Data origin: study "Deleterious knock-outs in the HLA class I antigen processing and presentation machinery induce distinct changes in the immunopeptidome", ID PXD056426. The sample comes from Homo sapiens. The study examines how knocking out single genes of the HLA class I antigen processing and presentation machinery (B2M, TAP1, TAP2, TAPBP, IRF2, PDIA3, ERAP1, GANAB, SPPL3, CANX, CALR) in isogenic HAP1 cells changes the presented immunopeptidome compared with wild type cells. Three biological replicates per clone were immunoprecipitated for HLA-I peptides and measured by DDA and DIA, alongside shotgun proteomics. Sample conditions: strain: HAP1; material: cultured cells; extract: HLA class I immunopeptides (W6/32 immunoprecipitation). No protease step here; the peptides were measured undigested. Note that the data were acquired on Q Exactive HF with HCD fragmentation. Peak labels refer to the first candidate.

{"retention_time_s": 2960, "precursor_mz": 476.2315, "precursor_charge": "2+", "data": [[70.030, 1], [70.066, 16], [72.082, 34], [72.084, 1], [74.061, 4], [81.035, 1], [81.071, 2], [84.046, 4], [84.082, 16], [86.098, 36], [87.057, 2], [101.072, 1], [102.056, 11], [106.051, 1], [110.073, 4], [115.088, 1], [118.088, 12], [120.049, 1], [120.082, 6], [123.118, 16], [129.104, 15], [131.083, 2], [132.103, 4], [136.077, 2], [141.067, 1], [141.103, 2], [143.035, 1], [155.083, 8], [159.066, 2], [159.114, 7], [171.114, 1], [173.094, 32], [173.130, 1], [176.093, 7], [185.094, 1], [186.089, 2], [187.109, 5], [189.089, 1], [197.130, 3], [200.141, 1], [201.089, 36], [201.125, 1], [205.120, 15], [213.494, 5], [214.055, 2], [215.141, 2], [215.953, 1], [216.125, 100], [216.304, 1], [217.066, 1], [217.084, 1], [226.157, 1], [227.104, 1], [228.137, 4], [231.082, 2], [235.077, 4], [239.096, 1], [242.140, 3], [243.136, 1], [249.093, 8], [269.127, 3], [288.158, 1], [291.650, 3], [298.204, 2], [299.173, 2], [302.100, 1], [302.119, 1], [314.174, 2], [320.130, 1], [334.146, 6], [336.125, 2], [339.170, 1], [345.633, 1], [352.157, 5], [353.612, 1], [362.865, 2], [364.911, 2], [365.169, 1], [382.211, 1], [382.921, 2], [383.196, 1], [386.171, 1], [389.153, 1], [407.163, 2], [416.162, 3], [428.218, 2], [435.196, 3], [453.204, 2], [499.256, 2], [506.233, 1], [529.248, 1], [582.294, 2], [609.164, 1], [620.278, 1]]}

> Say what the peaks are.
72.082	imm V
74.061	imm T
84.046	imm E-H2O
86.098	imm L/I
87.057	imm N
102.056	imm E
118.088	y_1
173.094	a_2
187.109	y_2-H2O
201.089	b_2
205.120	y_2
288.158	y_3-CH4SO
299.173	int. INA
302.119	int. ATM[+15.9949]-H2O
314.174	b_3
320.130	int. ATM[+15.9949]
334.146	y_3-H2O
336.125	int. TM[+15.9949]S
352.157	y_3
407.163	int. ATM[+15.9949]S
428.218	b_4
435.196	y_4-H2O
453.204	y_4
499.256	b_5
506.233	y_5-H2O
582.294	b_6-H2O
620.278	y_6-H2O

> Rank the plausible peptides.
AEINATM[+15.9949]SV, very high, 99%

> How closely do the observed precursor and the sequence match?
Calc. m/z 476.2262, error +11.1 ppm.

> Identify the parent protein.
Septin-11 (SEPTIN11, Q9NVA2), residues 222 to 230.